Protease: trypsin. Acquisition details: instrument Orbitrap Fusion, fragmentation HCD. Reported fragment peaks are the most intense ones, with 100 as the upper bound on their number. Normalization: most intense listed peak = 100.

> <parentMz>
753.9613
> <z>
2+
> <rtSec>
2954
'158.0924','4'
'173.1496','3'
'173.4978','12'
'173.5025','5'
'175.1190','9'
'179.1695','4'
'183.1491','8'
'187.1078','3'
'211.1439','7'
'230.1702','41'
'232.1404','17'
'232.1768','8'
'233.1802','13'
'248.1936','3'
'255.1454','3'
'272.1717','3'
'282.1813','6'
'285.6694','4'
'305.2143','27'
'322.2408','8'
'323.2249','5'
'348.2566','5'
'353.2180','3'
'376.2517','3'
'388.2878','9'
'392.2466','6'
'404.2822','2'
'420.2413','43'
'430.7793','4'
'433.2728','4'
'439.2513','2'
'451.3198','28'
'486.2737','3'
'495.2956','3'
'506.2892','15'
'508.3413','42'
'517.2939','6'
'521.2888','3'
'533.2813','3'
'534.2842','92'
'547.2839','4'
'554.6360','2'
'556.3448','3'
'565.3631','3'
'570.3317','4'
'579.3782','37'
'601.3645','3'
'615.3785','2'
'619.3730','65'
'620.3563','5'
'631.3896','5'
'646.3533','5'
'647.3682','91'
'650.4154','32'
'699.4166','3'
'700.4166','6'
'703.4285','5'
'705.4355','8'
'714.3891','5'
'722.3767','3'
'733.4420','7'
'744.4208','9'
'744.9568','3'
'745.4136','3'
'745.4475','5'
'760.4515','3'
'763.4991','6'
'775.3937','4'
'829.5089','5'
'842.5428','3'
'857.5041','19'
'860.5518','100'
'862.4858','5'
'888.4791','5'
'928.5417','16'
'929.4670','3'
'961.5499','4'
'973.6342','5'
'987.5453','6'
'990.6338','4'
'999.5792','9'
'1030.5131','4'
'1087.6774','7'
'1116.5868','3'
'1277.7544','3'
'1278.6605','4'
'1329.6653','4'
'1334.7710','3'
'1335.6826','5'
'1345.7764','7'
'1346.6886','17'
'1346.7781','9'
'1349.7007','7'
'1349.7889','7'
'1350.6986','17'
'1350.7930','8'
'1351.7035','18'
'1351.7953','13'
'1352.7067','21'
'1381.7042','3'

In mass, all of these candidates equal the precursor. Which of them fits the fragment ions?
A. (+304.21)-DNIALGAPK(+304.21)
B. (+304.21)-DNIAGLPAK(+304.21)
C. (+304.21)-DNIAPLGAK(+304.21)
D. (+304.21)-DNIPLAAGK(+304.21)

D: (+304.21)-DNIPLAAGK(+304.21). The b and y ion matches total 8 for A, 8 for B, 10 for C and 16 for D.

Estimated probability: 0.99
Ion assignments: 183.1491: int. IP-CO, 211.1439: int. IP, 282.1813: int. PLA, 305.2143: intact tag, 353.2180: int. PLAA, 392.2466: a1, 420.2413: b1, 430.7793: y6++, 451.3198: y1, 506.2892: a2, 508.3413: y2, 534.2842: b2, 579.3782: y3, 619.3730: a3, 647.3682: b3, 650.4154: y4, 744.4208: b4, 744.9568: precursor-H2O++, 745.4475: precursor-NH3++, 763.4991: y5, 829.5089: a5, 857.5041: b5, 860.5518: y6, 928.5417: b6, 973.6342: y7, 999.5792: b7, 1087.6774: y8
Probable second peptide in the scan: (+304.21)-SEVLEVSVEGR, charge 2, m/z 754.42; its peaks: 175.1190: y1, 232.1404: y2, 521.2888: b2, 547.2839: y5, 620.3563: b3, 646.3533: y6, 733.4420: b4, 775.3937: y7, 862.4858: b5, 888.4791: y8, 961.5499: b6, 987.5453: y9, 1116.5868: y10